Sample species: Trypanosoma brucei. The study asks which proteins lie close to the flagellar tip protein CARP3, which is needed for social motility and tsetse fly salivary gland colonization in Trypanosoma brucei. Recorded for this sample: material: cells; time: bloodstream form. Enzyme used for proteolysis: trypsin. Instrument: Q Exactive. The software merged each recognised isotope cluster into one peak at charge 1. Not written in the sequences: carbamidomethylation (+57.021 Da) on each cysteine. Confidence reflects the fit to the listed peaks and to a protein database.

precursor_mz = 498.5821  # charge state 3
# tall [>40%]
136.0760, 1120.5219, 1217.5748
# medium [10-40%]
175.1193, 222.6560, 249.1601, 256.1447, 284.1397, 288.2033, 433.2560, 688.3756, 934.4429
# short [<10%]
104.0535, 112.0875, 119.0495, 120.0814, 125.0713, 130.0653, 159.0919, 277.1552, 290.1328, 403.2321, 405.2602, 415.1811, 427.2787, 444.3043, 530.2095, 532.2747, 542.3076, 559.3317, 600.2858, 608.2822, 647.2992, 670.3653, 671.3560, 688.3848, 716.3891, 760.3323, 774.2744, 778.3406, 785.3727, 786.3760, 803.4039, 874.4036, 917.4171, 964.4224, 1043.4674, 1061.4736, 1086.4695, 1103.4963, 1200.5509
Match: no reliable match
Neutral mass: 1492.724 Da